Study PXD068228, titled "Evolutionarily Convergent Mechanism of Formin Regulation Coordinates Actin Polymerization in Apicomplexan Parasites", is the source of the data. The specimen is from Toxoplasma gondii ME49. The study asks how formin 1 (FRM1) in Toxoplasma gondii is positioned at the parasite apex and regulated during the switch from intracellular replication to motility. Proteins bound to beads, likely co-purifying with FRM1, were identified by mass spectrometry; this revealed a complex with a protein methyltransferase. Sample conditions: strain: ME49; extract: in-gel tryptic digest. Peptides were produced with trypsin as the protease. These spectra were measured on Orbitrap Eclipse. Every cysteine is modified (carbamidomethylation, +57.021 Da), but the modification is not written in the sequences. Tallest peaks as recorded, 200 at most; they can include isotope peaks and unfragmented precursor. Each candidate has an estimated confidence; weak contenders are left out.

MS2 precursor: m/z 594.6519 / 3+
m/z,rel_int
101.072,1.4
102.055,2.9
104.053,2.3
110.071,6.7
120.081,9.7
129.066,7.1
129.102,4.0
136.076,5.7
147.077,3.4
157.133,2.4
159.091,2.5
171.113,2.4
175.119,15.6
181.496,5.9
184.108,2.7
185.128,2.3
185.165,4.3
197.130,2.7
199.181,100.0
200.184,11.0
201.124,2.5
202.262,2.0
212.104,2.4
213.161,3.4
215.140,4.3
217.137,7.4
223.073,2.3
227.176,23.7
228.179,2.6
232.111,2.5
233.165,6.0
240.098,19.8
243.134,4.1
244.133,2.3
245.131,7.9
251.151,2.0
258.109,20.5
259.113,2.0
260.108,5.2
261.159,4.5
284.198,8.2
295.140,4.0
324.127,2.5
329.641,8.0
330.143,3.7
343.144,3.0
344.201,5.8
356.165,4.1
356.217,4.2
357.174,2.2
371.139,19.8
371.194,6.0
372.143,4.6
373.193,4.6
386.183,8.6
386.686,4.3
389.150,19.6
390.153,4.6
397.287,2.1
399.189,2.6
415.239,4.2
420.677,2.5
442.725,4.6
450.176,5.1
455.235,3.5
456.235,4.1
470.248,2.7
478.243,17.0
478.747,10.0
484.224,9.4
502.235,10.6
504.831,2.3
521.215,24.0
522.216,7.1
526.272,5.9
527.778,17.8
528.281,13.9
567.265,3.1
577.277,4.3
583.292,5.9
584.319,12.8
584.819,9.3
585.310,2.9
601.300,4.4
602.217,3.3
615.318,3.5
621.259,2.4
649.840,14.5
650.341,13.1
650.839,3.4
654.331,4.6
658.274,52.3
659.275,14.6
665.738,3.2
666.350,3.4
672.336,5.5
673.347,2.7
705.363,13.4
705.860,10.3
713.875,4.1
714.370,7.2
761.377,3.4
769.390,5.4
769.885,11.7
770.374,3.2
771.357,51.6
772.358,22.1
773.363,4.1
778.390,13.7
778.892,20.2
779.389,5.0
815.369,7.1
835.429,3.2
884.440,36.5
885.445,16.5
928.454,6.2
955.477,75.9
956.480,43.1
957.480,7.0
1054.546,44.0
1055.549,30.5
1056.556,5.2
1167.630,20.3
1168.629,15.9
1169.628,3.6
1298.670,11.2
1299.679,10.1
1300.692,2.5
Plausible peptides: {"LIEQMLVAILHACDR": "99%"}
Modifications: only the fixed ones
Precursor error: +0.6 ppm
Backbone bonds with an ion: 12 of 14
Organism: Toxoplasma gondii
Observed mass: 1780.934 Da
Order not fixed by the main ion series: C13-D14
Annotation:
* 199.181 = a2
* 955.477 = y8
* 658.274 = y5
* 771.357 = y6
* 1054.546 = y9
* 956.480 = y8 M+1
* 884.440 = y7
* 1055.549 = y9 M+1
* 521.215 = y4
* 227.176 = b2
* 772.358 = y6 M+1
* 258.109 = int EQ
* 1167.630 = y10
* 778.892 = y13++ M+1
* 240.098 = int EQ-H2O
* 371.139 = int EQM-H2O
* 389.150 = int EQM
* 527.778 = y9++
* 478.243 = y8++
* 885.445 = y7 M+1
* 1168.629 = y10 M+1
* 175.119 = y1
* 659.275 = y5 M+1
* 649.840 = y11++
* 528.281 = y9++ M+1
* 778.390 = y13++
* 650.341 = y11++ M+1
* 584.319 = y10++
* 1298.670 = y11
* 200.184 = a2 M+1
* 502.235 = int IEQM
* 1299.679 = y11 M+1
* 478.747 = y8++ M+1
* 584.819 = y10++ M+1
* 386.183 = y6++
* 284.198 = int LVA
* 329.641 = y5++
* 245.131 = int ML
* 217.137 = int ML-CO
* 522.216 = y4 M+1
* 957.480 = y8 M+2
* 110.071 = imm. H
* 371.194 = int IEQ
* 344.201 = int MLV
* 769.390 = y13-H2O++
* 260.108 = int QM
* 1056.556 = y9 M+2
* 450.176 = y3
* 779.389 = y13++ M+2
* 390.153 = int EQM M+1
* 372.143 = int EQM-H2O M+1
* 373.193 = int QML
* 442.725 = y7++
* 185.165 = int LV-CO
* 215.140 = int IE-CO
* 386.686 = y6++ M+1
* 356.217 = b3
* 415.239 = int MLVA
* 243.134 = int IE
* 773.363 = y6 M+2
* 713.875 = y12++
* 330.143 = y5++ M+1
* 1169.628 = y10 M+2
* 615.318 = b5
* 650.839 = y11++ M+2
* 213.161 = int LV
* 102.055 = imm. E
* 228.179 = b2 M+1
* 1300.692 = y11 M+2
* 232.111 = int QM-CO
* 157.133 = int AI-CO
* 171.113 = int VA
* 185.128 = int AI
* 104.053 = imm. M
* 259.113 = int EQ M+1
* 251.151 = int LH
* 101.072 = imm. Q